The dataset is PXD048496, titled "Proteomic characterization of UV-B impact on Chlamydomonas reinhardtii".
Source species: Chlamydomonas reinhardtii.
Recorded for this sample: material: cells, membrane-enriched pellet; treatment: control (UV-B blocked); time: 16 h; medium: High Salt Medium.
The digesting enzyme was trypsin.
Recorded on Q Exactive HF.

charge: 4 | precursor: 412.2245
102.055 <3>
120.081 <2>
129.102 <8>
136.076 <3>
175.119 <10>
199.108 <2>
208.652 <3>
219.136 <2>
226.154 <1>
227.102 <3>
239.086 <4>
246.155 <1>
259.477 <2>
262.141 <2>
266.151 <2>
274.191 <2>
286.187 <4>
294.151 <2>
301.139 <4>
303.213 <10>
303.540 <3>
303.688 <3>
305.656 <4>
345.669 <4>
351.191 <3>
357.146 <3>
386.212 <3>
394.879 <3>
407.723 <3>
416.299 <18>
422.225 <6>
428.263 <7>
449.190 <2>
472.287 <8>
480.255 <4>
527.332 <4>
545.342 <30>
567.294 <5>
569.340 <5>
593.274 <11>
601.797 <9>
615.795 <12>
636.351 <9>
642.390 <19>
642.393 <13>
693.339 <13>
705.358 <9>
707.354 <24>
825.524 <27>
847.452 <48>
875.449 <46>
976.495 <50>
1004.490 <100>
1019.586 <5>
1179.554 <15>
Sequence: (fo)-DRGPRPPAEPEIKR [strong]
PTMs: formylation on the N-terminus
Elemental formula: C70H116N24O22
Calculated monoisotopic mass: 1644.8696 Da
Precursor mass error: -0.4 ppm
Share of listed intensity explained: 68%
Bonds covered: 8 of 13
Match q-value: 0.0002
Organism: Chlamydomonas reinhardtii
Residues whose order the peaks leave open: D1-R5, P7-A8
Peak labels:
102.055 imm E
175.119 y_1
199.108 int(EP-CO)
208.652 y_3^2+
227.102 int(EP)
266.151 int(PPA)
286.187 y_2-NH3
303.213 y_2
305.656 b_5^2+
345.669 b_6-NH3^2+
407.723 prec-H2O^4+
416.299 y_3
527.332 y_4-H2O
545.342 y_4
593.274 b_5-NH3
615.795 b_11^2+
642.393 y_5
707.354 b_6
847.452 a_8
875.449 b_8
976.495 a_9
1004.490 b_9